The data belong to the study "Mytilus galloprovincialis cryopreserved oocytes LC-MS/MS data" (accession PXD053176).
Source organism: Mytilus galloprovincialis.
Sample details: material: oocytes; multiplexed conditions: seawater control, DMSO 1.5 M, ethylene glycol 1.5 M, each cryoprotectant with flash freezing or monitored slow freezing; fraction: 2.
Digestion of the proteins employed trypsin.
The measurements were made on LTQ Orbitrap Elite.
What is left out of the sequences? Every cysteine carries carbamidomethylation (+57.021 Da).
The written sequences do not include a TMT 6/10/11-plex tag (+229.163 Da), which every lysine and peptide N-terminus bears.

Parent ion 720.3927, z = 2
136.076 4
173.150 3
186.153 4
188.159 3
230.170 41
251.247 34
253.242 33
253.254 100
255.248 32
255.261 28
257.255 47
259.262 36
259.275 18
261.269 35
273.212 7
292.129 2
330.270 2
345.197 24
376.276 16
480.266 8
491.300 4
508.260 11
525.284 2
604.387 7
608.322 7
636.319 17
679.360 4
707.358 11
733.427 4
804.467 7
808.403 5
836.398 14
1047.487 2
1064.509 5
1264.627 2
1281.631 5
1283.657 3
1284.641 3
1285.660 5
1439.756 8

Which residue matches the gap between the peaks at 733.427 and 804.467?
Taking the difference yields 71.040, in agreement with alanine (A), residue mass 71.037.

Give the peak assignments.
ion	m/z
y1 +K	376.276
y2 +D	491.300
y3 +L	604.387
y4 +E	733.427
y5 +A	804.467
b1 +D	345.197
b2 +Y	508.260
b3 +Q	636.319
b4 +A	707.358
b5 +E	836.398
b7 +LD	1064.509
b7-NH3	1047.487
a2	480.266
a3	608.322
a4	679.360
a5	808.403
imm Y	136.076
intact tag	230.170

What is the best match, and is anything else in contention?
  DYQAELDK	99%

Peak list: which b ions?
b1, b2, b3, b4, b5 and b7.